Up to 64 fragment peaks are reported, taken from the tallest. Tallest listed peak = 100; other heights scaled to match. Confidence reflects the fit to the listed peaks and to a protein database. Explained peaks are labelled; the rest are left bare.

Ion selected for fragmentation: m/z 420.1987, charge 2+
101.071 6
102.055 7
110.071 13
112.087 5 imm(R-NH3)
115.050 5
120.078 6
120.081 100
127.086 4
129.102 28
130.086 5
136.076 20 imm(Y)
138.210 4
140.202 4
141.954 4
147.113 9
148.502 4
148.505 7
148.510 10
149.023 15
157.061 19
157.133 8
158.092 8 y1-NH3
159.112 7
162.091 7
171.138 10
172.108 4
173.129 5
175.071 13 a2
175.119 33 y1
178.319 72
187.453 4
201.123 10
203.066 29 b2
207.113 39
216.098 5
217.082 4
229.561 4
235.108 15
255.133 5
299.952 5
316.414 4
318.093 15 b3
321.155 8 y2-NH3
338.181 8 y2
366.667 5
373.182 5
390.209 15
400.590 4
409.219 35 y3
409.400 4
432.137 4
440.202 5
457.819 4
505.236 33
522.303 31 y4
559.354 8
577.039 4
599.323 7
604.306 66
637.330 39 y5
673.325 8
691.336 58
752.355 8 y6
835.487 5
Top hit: SDDLAYR, very strong
Molecular formula: C35H54N10O14
Share of listed intensity explained: 27%
Backbone bonds with an ion: 6 of 6
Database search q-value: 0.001
Residues the ladder does not order: none

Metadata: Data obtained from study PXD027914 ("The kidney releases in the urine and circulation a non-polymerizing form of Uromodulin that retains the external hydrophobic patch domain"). The sample: organism: Homo sapiens; method: Orbitrap Fusion Lumos, trypsin digest, EThcD. The digestion used trypsin. Precursor fragmentation: HCD.